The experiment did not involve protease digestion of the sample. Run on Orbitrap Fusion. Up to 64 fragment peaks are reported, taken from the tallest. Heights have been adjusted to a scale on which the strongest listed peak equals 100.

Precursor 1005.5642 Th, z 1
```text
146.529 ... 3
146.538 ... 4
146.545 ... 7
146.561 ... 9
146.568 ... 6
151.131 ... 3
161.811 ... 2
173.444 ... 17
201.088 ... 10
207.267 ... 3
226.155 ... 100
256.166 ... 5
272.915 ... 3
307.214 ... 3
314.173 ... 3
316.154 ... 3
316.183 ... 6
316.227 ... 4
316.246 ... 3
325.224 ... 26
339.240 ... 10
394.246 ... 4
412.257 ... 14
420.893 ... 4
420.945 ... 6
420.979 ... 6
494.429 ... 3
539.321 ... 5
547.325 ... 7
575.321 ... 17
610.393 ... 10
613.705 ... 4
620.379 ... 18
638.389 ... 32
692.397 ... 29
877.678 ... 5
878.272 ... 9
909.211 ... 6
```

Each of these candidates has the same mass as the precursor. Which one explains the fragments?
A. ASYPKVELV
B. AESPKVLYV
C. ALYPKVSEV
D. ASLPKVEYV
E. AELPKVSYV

The peptide is AELPKVSYV (E). Counting the matched b and y ions gives 0 for A, 1 for B, 0 for C, 0 for D and 5 for E.

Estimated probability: 99%
Ions assigned:
| m/z | ion |
|---|---|
| 201.09 | b2+ |
| 314.17 | b3+ |
| 325.22 | int(PKV) |
| 339.24 | int(LPK) |
| 412.26 | int(PKVS) |
| 539.32 | b5+ |
| 575.32 | int(PKVSY) |
| 610.39 | a6+ |
| 620.38 | b6-H2O+ |
| 638.39 | b6+ |
| 692.40 | y6+ |